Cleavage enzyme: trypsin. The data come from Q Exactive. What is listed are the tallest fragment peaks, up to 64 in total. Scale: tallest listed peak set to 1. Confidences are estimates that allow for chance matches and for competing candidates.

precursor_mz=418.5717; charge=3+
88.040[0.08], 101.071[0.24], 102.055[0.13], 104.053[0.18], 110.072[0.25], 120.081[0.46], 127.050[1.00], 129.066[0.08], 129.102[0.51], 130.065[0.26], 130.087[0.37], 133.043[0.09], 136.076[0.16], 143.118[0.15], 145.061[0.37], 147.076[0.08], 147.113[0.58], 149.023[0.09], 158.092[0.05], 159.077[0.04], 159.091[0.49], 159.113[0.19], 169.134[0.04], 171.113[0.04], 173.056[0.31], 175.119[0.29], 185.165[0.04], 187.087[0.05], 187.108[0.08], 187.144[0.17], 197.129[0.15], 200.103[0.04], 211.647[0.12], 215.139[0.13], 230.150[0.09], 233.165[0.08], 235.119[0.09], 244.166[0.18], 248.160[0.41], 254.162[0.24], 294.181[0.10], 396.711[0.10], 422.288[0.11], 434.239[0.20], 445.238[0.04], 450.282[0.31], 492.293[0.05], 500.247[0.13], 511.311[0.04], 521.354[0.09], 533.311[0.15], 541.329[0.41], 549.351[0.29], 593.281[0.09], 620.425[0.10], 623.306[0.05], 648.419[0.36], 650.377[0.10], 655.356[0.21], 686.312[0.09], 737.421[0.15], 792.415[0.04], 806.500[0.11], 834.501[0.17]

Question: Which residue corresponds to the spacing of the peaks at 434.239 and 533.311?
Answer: Gap of 99.072 observed, consistent with residue mass 99.068 for valine (V).

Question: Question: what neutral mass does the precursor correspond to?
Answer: The expression (m/z − 1.00728) × 3 evaluates to 1252.693 Da.

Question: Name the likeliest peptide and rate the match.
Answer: GDPRPVVVWTK (prob. 99%)

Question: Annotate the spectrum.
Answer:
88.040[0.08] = imm D, 101.071[0.24] = unassigned, 102.055[0.13] = unassigned, 104.053[0.18] = unassigned, 110.072[0.25] = unassigned, 120.081[0.46] = unassigned, 127.050[1.00] = unassigned, 129.066[0.08] = unassigned, 129.102[0.51] = y1-H2O, 130.065[0.26] = unassigned, 130.087[0.37] = y1-NH3, 133.043[0.09] = unassigned, 136.076[0.16] = unassigned, 143.118[0.15] = unassigned, 145.061[0.37] = a2, 147.076[0.08] = unassigned, 147.113[0.58] = y1, 149.023[0.09] = unassigned, 158.092[0.05] = unassigned, 159.077[0.04] = unassigned, 159.091[0.49] = imm W, 159.113[0.19] = unassigned, 169.134[0.04] = unassigned, 171.113[0.04] = unassigned, 173.056[0.31] = b2, 175.119[0.29] = unassigned, 185.165[0.04] = unassigned, 187.087[0.05] = unassigned, 187.108[0.08] = unassigned, 187.144[0.17] = unassigned, 197.129[0.15] = unassigned, 200.103[0.04] = unassigned, 211.647[0.12] = unassigned, 215.139[0.13] = unassigned, 230.150[0.09] = y2-H2O, 233.165[0.08] = unassigned, 235.119[0.09] = unassigned, 244.166[0.18] = unassigned, 248.160[0.41] = y2, 254.162[0.24] = unassigned, 294.181[0.10] = unassigned, 396.711[0.10] = unassigned, 422.288[0.11] = unassigned, 434.239[0.20] = y3, 445.238[0.04] = unassigned, 450.282[0.31] = internal-PRPV, 492.293[0.05] = unassigned, 500.247[0.13] = unassigned, 511.311[0.04] = unassigned, 521.354[0.09] = unassigned, 533.311[0.15] = y4, 541.329[0.41] = y9++, 549.351[0.29] = internal-PRPVV, 593.281[0.09] = unassigned, 620.425[0.10] = unassigned, 623.306[0.05] = unassigned, 648.419[0.36] = internal-PRPVVV, 650.377[0.10] = unassigned, 655.356[0.21] = unassigned, 686.312[0.09] = unassigned, 737.421[0.15] = unassigned, 792.415[0.04] = unassigned, 806.500[0.11] = unassigned, 834.501[0.17] = unassigned

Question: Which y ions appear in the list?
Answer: y1, y2, y3, y4 and y9.